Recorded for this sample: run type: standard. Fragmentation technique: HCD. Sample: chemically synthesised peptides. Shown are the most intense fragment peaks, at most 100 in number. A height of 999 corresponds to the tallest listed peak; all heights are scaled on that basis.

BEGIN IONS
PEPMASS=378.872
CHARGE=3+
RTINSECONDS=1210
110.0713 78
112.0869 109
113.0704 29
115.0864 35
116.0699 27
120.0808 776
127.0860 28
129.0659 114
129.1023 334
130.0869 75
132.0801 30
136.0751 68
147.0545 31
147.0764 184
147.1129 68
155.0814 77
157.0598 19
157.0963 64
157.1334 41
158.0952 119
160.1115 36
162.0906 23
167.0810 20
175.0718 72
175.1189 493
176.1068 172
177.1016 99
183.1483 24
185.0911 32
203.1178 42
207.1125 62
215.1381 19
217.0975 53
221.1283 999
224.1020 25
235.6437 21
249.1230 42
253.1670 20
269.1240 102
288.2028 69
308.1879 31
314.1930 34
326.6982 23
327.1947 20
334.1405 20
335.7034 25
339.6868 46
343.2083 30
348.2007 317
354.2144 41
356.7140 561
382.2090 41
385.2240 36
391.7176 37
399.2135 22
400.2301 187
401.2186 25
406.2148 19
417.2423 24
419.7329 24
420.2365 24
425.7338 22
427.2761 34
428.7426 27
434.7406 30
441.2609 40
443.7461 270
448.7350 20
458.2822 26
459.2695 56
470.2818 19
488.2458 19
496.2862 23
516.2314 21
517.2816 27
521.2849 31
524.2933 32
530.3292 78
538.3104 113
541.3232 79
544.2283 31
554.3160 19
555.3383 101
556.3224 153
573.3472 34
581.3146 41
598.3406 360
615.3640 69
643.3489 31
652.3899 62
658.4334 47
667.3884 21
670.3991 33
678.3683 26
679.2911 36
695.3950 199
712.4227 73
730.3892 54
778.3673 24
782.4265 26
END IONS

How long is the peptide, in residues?
The peptide is 10 residues long.

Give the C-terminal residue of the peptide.
Residue: arginine (R).

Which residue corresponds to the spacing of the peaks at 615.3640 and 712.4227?
Measured gap 97.0587 versus residue mass 97.0528: a match to proline (P).

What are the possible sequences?
  TFSSPGNLRR [99%]

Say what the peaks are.
ion	m/z
immonium R-NH3	112.09
immonium F	120.08
internal PG-CO	127.09
internal SS-CO	147.08
internal PG	155.08
internal SS-H2O	157.06
internal SP-CO	157.10
internal SP-H2O	167.08
internal SS	175.07
y1	175.12
internal SP	185.09
a2	221.13
b2	249.12
internal PGN	269.12
y5²⁺	308.19
y2-NH3	314.19
y6-NH3²⁺	348.20
y6²⁺	356.71
internal PGNL	382.21
y7-NH3²⁺	391.72
y7²⁺	400.23
y3-NH3	427.28
y8-H2O²⁺	434.74
y8²⁺	443.75
y9²⁺	517.28
internal PGNLR	538.31
y4-NH3	541.32
y5-NH3	598.34
y5	615.36
y6-NH3	695.40
y6	712.42
y7-NH3	782.43

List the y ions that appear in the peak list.
y1, y5, y6, y7, y8 and y9.

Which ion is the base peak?
The annotation at m/z 221.1283 is a2, which stands for the first 2 residues (TF), charge 1+, minus CO.

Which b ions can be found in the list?
b2.

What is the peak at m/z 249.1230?
The peak at m/z 249.1230 is the ion b2, which here means the first 2 residues (TF), charge 1+.